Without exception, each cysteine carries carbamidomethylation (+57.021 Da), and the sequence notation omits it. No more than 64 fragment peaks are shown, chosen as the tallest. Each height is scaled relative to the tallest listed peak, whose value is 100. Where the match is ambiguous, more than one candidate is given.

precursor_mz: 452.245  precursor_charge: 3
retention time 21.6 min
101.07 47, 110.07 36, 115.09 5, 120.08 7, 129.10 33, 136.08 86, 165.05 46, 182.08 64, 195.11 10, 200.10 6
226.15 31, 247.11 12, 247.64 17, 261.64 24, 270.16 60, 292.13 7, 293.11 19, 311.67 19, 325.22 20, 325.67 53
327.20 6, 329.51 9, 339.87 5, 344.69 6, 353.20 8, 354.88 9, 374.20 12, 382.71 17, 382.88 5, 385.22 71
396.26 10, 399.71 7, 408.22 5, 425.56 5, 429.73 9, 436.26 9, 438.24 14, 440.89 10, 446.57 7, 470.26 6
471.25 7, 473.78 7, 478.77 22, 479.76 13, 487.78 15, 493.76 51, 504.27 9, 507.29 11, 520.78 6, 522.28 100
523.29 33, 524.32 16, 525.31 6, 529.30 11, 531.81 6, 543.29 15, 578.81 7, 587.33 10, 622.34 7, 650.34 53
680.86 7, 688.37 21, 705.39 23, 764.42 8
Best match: RIDHQPKVAQY, probability 99%
PTMs: none | Elemental formula: C60H95N19O17 | Calculated monoisotopic mass: 1353.7153 Da | Backbone bonds with an ion: 7 of 10 | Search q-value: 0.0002 | From protein: Ras-specific guanine nucleotide-releasing factor 2 (RASGRF2, O14827) | Protein positions: 1201-1211 | Measured neutral mass: 1353.713 Da | Residues whose order the peaks leave open: R1-D3, A9-Q10
Peak assignments:
182.08  y1
705.39  y6
353.20  y6++
385.22  b3
522.28  b4
261.64  b4++
650.34  b5
325.67  b5++
374.20  b6++
438.24  b7++
487.78  b8++
587.33  b10++
292.13  y2-H2O
293.11  y2-NH3
688.37  y6-NH3
344.69  y6-NH3++
504.27  b4-H2O
429.73  b7-NH3++
478.77  b8-H2O++
578.81  b10-NH3++
622.34  a5
446.57  precursor-NH3+++
200.10  AQ internal
226.15  PK internal
325.22  PKV internal
396.26  PKVA internal
524.32  PKVAQ internal
101.07  Q immonium
110.07  H immonium
136.08  Y immonium

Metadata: The sample is from Homo sapiens. Sample conditions: material: prefrontal cortex, sarkosyl-insoluble filament extract; clinical group: FTLD-TDP type C; extract: sarkosyl-insoluble, chymotrypsin digest; fraction: 2. The proteins were cleaved with chymotrypsin. Fragment spectra were generated by HCD and measured on Q Exactive Plus.